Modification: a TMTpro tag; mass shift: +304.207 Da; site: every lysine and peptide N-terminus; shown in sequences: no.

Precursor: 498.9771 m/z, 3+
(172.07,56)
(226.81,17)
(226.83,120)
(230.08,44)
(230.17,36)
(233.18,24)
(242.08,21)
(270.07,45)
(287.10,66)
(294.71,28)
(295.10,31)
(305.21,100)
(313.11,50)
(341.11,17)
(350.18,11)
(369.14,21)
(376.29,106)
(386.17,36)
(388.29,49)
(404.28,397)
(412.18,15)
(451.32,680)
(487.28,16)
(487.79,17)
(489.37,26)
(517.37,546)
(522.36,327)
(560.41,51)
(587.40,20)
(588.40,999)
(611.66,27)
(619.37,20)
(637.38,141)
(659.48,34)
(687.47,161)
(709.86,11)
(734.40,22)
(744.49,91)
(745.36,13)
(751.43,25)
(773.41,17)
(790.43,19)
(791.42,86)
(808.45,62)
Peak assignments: y1 +K = 451.32, y2 +A = 522.36, y3 +D = 637.38, y4 +N = 751.43, y5 +G = 808.45, b1 +V = 404.28, b2 +I = 517.37, b3 +A = 588.40, b4 +V = 687.47, b5 +G = 744.49, y3-18 = 619.37, y4-17 = 734.40, y5-18 = 790.43, y5-17 = 791.42, a1 = 376.29, a2 = 489.37, a3 = 560.41, a4 = 659.48, GN internal = 172.07, ND internal = 230.08, GND internal = 287.10, VGND internal = 386.17, cleaved tag = 305.21
Rank 1: VIAVGNDAK (99%)
Modifications: only the fixed ones | Formula: C54[13C]14H117N13[15N]4O19 | Monoisotopic mass: 1493.9063 Da | Precursor mass error: +2.1 ppm | Intensity explained: 87% | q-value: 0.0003 | Protein: Cell shape-determining protein MreB (mreB, Q6MMA0) | Species: Bdellovibrio bacteriovorus | Measured neutral mass: 1493.909 Da | Residues the ladder does not order: none

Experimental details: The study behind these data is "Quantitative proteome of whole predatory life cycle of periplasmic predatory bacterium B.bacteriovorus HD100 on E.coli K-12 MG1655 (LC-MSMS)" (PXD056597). Derived from Bdellovibrio bacteriovorus HD100. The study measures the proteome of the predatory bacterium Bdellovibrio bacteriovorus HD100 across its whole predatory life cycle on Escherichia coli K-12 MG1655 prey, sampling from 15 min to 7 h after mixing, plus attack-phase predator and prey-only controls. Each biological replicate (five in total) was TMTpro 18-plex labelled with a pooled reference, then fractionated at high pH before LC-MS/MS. Experimental condition: strain: HD100 and K-12 MG1655; material: cell pellet; genotype: wild type; medium: Ca/HEPES buffer. The proteins had been digested by trypsin. MS/MS acquired on Orbitrap Fusion Lumos.